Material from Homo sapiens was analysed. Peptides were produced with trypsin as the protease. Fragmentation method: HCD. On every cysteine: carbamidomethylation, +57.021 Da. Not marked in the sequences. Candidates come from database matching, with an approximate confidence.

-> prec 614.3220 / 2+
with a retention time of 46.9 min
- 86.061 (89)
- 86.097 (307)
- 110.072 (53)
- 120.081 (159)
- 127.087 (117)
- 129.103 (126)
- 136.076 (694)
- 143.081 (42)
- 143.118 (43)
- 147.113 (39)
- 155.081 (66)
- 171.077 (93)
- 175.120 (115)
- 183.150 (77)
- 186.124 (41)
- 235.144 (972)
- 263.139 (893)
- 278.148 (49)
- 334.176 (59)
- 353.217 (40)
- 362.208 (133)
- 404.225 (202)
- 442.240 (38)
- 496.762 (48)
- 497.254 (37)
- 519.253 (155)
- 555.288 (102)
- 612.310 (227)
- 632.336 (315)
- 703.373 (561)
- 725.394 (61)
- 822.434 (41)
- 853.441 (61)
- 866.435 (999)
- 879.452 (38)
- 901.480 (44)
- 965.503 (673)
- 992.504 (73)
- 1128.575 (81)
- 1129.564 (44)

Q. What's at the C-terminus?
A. The residue is arginine (R).

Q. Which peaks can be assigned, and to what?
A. [(175.12, "y1 +R"), (404.23, "y3 +QT"), (519.25, "y4 +N[+0.9840]"), (632.34, "y5 +L"), (703.37, "y6 +A"), (866.44, "y7 +Y"), (965.50, "y8 +V"), (1128.58, "y9 +Y"), (263.14, "b2 +VY"), (362.21, "b3 +V"), (235.14, "a2"), (334.18, "int(VYA)"), (86.10, "Imm-L/I"), (136.08, "Imm-Y")]

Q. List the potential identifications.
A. VYVYALN[+0.9840]QTR 98%

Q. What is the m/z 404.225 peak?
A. Assignment for m/z 404.225: y3, i.e. the last 3 residues (QTR), charge 1+.